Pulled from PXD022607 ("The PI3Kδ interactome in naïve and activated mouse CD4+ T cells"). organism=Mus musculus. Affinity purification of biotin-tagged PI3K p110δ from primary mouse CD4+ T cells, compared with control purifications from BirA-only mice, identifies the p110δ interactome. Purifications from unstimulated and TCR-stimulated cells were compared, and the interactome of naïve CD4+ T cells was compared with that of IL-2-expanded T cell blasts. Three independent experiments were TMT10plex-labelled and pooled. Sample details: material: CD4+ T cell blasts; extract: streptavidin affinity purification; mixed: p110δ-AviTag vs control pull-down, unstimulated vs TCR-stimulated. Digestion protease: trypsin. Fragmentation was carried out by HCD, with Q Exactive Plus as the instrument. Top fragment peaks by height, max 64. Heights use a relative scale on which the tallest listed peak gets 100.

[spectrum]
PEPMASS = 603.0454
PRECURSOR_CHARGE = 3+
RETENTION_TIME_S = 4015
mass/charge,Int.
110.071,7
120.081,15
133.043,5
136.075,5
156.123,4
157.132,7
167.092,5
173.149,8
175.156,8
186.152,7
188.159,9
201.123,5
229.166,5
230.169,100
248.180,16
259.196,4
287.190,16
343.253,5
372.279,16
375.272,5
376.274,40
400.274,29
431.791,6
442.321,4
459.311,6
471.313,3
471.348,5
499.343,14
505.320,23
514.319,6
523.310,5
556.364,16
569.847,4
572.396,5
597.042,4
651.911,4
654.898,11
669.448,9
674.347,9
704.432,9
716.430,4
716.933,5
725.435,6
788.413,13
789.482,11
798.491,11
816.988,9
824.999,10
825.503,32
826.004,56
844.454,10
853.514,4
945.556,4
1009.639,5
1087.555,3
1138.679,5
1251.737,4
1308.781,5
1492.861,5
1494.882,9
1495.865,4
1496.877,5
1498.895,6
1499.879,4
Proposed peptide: [TMT6plex]-GLVGIEFK[TMT6plex]EK[TMT6plex] (99%)
Modifications: a TMT 6/10/11-plex tag on the N-terminus, a TMT 6/10/11-plex tag on K8 and a TMT 6/10/11-plex tag on K10
Monoisotopic mass: 1806.1224 Da
Protein match: Desmoplakin (Dsp, E9Q557)
Position in protein: 2331-2340
Order not fixed by the main ion series: none
What each peak is: {"y1": 376.274, "y2": 505.320, "y3^2+": 431.791, "y4": 1009.639, "y5": 1138.679, "y5^2+": 569.847, "y7": 1308.781, "y7^2+": 654.898, "y8^2+": 704.432, "b1": 287.190, "b2": 400.274, "b3": 499.343, "b4": 556.364, "b5": 669.448, "b6": 798.491, "b7": 945.556, "b8^2+": 651.911, "b9^2+": 716.430, "a1": 259.196, "a2": 372.279, "a3": 471.348, "parent-H2O^3+": 597.042, "immonium F": 120.081, "cleaved tag": 230.169, "b9^2+ isotope": 716.933}